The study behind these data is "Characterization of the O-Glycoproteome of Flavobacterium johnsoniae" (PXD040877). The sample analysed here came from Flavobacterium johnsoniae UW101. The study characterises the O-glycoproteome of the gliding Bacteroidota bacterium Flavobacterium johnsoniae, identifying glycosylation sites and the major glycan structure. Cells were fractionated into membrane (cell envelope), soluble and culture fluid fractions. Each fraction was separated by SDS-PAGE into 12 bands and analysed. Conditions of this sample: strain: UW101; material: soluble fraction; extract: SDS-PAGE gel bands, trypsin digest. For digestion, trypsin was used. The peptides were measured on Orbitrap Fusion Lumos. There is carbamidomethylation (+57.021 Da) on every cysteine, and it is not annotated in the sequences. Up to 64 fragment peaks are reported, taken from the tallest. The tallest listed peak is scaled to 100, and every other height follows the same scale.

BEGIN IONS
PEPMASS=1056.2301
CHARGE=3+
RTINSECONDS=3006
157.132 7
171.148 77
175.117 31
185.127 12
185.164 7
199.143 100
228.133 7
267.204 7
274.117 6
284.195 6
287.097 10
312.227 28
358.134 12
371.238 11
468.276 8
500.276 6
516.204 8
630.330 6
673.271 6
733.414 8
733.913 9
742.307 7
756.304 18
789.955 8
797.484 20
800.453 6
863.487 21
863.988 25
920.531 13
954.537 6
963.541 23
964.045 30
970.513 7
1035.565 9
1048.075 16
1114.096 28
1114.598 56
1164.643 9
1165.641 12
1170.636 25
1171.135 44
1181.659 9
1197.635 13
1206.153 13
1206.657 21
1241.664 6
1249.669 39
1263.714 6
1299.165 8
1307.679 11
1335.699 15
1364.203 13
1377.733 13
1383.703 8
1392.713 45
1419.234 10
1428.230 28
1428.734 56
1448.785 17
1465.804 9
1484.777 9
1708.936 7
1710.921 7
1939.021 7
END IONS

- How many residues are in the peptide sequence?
  A total of 30 residues.

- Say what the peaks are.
  y1 at 175.12 | y3 at 468.28 | y10 at 1181.66 | y13 at 1465.80 | y13 2+ at 733.41 | y14 2+ at 789.96 | y15 2+ at 863.49 | y17 2+ at 963.54 | y19 2+ at 1114.10 | y20 2+ at 1170.64 | y21 2+ at 1206.15 | y22 2+ at 1249.67 | y24 2+ at 1335.70 | y25 2+ at 1364.20 | y26 2+ at 1392.71 | y27 2+ at 1428.23 | y28 2+ at 1484.78 | b2 at 199.14 | b3 at 312.23 | y10-NH3 at 1164.64 | y11-NH3 at 1263.71 | y13-NH3 at 1448.79 | y15-NH3 at 1708.94 | y17-H2O 2+ at 954.54 | y18-NH3 2+ at 1048.08 | y21-NH3 2+ at 1197.64 | y26-H2O 2+ at 1383.70 | y27-H2O 2+ at 1419.23 | a2 at 171.15 | internal-IA-CO at 157.13 | internal-IA at 185.13 | internal-WS at 274.12 | internal-VIA at 284.20 | internal-GGGD at 287.10 | y13 2+ isotope at 733.91 | y15 2+ isotope at 863.99 | y17 2+ isotope at 964.05 | y19 2+ isotope at 1114.60 | y10-NH3 isotope at 1165.64 | y20 2+ isotope at 1171.14 | y21 2+ isotope at 1206.66 | y27 2+ isotope at 1428.73

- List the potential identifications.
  {"VVIAGGGDSALDWSIFLANVASEVTLIHRR": "99%"}

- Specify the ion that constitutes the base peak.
  mz=199.143; ion=b2; description=the first 2 residues (VV), charge 1+

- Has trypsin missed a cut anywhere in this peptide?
  The peptide has 1, after R29.